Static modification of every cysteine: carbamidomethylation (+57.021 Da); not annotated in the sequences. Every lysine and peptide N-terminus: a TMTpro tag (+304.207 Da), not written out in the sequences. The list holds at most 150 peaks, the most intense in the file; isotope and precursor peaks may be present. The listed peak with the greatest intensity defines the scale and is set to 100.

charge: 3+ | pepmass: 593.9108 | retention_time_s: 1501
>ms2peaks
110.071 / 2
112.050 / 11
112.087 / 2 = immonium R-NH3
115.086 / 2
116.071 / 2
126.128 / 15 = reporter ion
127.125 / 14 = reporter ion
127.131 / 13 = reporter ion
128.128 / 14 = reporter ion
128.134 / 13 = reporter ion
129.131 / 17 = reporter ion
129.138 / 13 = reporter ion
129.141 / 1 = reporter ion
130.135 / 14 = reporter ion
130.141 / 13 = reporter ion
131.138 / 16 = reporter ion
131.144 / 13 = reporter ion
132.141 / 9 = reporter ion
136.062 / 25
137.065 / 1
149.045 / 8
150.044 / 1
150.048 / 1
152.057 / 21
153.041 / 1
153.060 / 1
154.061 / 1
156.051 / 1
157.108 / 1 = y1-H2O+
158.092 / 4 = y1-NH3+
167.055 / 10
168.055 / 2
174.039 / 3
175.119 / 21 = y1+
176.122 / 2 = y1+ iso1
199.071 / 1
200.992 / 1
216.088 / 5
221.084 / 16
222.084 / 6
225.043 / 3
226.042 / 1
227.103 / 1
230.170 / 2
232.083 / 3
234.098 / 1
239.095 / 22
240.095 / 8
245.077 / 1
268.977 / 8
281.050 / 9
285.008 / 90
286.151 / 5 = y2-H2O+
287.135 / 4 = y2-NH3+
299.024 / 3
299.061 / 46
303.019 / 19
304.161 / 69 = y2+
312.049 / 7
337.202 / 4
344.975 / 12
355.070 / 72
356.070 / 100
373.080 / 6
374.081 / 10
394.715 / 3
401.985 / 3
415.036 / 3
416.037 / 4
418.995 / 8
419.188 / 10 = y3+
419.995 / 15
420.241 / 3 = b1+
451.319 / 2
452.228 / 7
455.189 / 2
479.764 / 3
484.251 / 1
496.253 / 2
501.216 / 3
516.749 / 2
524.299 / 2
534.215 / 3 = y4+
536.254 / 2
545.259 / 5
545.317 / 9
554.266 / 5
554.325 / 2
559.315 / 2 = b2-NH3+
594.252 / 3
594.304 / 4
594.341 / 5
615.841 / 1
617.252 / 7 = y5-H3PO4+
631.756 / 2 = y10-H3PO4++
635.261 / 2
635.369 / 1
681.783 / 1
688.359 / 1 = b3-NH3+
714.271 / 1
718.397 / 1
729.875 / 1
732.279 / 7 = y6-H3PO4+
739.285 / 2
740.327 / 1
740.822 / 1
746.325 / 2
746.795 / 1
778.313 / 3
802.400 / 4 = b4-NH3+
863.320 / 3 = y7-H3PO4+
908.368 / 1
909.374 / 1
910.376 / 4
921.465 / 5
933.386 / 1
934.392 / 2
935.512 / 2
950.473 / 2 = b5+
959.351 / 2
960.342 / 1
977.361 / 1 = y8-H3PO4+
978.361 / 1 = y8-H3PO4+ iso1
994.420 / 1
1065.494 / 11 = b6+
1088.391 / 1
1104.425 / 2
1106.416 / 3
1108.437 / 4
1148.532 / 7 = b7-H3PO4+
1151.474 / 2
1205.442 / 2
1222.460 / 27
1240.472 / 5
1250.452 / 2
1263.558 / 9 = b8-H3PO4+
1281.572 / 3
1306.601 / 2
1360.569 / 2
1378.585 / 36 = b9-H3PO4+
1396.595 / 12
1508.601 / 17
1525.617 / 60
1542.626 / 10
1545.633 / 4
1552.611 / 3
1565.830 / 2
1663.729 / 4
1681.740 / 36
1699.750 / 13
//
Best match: DRENMDT[+79.9663]DDER
Reliability: 0.99
Chemical formula: C59[13C]7H108N19[15N]2O32PS
Error: +0.1 ppm
Matched intensity: 30%
From protein: 60S ribosomal export protein NMD3 (Nmd3, Q99L48)
Residues: 427-437
Precursor neutral mass: 1778.711 Da

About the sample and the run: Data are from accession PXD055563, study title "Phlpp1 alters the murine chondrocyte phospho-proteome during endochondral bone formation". Sample origin: Mus musculus. Sample conditions: material: chondrocytes; extract: phosphopeptide enriched (Fe-NTA); fraction: 06. Digestion of the proteins employed trypsin. MS/MS acquired on Orbitrap Fusion Lumos.